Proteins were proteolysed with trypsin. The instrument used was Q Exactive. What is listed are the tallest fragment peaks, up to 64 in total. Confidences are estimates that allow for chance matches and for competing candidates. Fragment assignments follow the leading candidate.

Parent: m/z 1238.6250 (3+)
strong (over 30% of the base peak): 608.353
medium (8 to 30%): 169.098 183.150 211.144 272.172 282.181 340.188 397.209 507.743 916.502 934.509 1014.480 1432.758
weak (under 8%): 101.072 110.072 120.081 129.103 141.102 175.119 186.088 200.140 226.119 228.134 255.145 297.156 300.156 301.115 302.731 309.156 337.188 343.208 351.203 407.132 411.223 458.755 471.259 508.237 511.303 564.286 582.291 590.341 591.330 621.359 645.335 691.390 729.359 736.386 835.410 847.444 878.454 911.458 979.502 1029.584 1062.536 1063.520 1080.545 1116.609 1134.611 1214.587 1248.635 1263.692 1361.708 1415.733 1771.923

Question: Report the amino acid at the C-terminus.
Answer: Arginine, written R.

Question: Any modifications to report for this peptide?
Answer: Yes. To be listed: phosphorylation on T29.

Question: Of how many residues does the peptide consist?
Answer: Residue count: 35.

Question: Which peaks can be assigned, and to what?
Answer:
- Imm-Q, 101.072
- Imm-H, 110.072
- Imm-F, 120.081
- int. PA-CO, 141.102
- int. PA, 169.098
- y1, 175.119
- int. PL-CO, 183.150
- int. GQ, 186.088
- a2, 200.140
- int. PL, 211.144
- int. PQ, 226.119
- b2, 228.134
- y2-NH3, 255.145
- y2, 272.172
- int. PAL, 282.181
- b3-H2O, 297.156
- int. TTP, 300.156
- int. DGQ, 301.115
- int. PPAA, 337.188
- int. PLE, 340.188
- y3, 343.208
- int. PALD, 397.209
- int. PQT(ph), 407.132
- b4-NH3, 411.223
- y9-H3PO4 2+, 458.755
- y9 2+, 507.743
- y5, 511.303
- y10 2+, 564.286
- int. PALDGQ, 582.291
- y6-NH3, 591.330
- y6, 608.353
- int. PLEPAL, 621.359
- y7-H3PO4, 691.390
- b8, 878.454
- y9-H3PO4, 916.502
- b9, 979.502
- y9, 1014.480
- y10-H3PO4, 1029.584
- b10-H2O, 1062.536
- b10-NH3, 1063.520
- b10, 1080.545
- y11-H3PO4, 1116.609
- y11, 1214.587
- b12, 1248.635
- y12-H3PO4, 1263.692
- b13, 1361.708
- b14-NH3, 1415.733
- b14, 1432.758
- b17, 1771.923

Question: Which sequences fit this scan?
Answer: NLSLGQQHTTPALAPLEPALDGQFSLPQT(ph)PPAAPR [confident, 99%]

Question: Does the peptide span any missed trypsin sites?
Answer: There are none.

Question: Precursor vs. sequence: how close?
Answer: Against the calculated m/z of 1238.6278, the error is -2.2 ppm.

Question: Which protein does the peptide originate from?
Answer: DNA-binding protein cre-1 (cre-1, O59958), residues 338 to 372.